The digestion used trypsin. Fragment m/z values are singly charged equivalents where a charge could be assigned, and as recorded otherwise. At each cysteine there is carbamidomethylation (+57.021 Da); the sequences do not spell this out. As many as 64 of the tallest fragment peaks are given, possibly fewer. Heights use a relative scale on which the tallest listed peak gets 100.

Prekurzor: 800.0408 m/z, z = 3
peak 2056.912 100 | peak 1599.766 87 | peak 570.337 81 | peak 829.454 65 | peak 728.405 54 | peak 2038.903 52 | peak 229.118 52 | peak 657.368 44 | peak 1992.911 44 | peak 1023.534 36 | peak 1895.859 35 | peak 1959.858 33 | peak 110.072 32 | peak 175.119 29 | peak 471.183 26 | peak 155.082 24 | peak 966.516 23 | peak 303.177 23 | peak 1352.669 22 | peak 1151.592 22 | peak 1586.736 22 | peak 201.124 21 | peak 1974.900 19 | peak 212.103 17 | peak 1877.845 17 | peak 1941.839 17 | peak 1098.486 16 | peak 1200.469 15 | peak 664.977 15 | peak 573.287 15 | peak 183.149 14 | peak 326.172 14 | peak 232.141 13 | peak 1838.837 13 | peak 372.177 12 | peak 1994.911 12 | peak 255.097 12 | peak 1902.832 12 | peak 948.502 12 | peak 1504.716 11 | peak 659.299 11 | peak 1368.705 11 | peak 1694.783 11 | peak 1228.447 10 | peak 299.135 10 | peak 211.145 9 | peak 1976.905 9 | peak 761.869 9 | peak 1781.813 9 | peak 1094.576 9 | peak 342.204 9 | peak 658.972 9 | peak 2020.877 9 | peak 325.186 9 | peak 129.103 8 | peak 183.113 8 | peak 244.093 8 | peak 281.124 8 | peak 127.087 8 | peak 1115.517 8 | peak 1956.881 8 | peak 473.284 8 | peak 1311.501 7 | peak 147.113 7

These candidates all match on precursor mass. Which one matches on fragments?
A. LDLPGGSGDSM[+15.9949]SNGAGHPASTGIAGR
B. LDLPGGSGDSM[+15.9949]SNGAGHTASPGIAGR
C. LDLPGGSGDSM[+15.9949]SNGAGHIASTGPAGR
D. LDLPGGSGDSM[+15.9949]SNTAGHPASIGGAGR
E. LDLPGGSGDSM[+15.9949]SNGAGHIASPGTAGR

B: LDLPGGSGDSM[+15.9949]SNGAGHTASPGIAGR. The b and y ion matches total 16 for A, 19 for B, 16 for C, 12 for D and 16 for E.

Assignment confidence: 99%
Fragment matches: 110.072 is imm(H), 127.087 is PG-CO internal, 155.082 is PG internal, 175.119 is y1, 183.149 is LP-CO internal, 201.124 is a2, 211.145 is LP internal, 212.103 is PGG internal, 229.118 is b2, 232.141 is y2, 299.135 is PGGS internal, 303.177 is y3, 325.186 is LPGG internal, 326.172 is DLP internal, 342.204 is b3, 471.183 is PGGSGD internal, 473.284 is y5, 570.337 is y6, 657.368 is y7, 728.405 is y8, 829.454 is y9, 948.502 is y10-H2O, 966.516 is y10, 1023.534 is y11, 1094.576 is y12, 1151.592 is y13, 1352.669 is y15, 1586.736 is y17, 1694.783 is y19-CH4SO, 1781.813 is y20-CH4SO, 1838.837 is y21-CH4SO, 1895.859 is y22-CH4SO, 1902.832 is y21, 1941.839 is y22-H2O, 1959.858 is y22, 1992.911 is y23-CH4SO, 2038.903 is y23-H2O, 2056.912 is y23